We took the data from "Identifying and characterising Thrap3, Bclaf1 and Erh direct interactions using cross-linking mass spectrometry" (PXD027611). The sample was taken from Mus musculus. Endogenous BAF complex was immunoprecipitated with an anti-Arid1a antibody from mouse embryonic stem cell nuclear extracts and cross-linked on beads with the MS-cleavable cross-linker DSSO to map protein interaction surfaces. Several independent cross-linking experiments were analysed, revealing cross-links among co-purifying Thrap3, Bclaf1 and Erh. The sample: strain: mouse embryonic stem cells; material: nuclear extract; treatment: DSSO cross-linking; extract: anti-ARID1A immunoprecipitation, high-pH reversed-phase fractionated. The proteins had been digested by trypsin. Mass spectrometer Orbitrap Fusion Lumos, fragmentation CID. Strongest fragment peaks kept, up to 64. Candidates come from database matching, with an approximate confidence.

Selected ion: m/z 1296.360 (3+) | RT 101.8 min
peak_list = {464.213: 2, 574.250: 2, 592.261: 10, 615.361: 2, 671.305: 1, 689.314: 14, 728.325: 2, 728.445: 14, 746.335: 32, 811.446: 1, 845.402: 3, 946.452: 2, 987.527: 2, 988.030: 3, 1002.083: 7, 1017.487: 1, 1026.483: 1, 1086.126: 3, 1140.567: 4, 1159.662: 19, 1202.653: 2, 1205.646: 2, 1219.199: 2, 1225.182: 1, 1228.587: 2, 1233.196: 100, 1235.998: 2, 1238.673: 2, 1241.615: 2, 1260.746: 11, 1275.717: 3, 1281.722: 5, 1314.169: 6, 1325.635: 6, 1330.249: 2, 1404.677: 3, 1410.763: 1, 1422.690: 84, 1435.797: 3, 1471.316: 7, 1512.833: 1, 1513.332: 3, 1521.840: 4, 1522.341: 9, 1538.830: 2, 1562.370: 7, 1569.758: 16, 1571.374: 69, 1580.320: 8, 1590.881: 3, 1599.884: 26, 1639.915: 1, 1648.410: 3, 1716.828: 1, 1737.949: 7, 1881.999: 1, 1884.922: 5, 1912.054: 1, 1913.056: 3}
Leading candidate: LPPHLAVPPPGAIPPALHLNPAFFPPPNATVGPPPDTY, 0.90
Molecular formula: C188H276N44O46; Calculated monoisotopic mass: 3886.0610 Da; Bond coverage: 14 of 37; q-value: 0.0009; Neutral mass: 3886.058 Da; Termini: one end was not made by the enzyme
Annotation: 1233.20 is b24++ | 1422.69 is y14 | 1571.37 is b31++ | 746.34 is y7 | 1599.88 is b32++ | 1159.66 is b23++ | 1569.76 is y15 | 689.31 is y6 | 728.45 is b7 | 1260.75 is b13 | 592.26 is y5 | 1522.34 is b30++ M+1 | 1580.32 is y31++ | 1471.32 is b29++ | 1002.08 is b20++ | 1562.37 is b31-H2O++ | 1325.64 is y13 | 1314.17 is y25++ | 1281.72 is b25++ | 1884.92 is y18 | 1521.84 is b30++ | 1404.68 is y14-H2O | 1513.33 is b30-NH3++ | 1086.13 is b22++ | 1435.80 is b28++ | 1590.88 is b32-H2O++ | 845.40 is y8 | 1648.41 is b33++ | 728.33 is y7-H2O | 946.45 is y9 | 1330.25 is b26++ | 615.36 is int PPHLAV | 1228.59 is y12 | 574.25 is y5-H2O | 1017.49 is y10 | 1512.83 is b30-H2O++ | 1716.83 is y16 | 671.31 is y6-H2O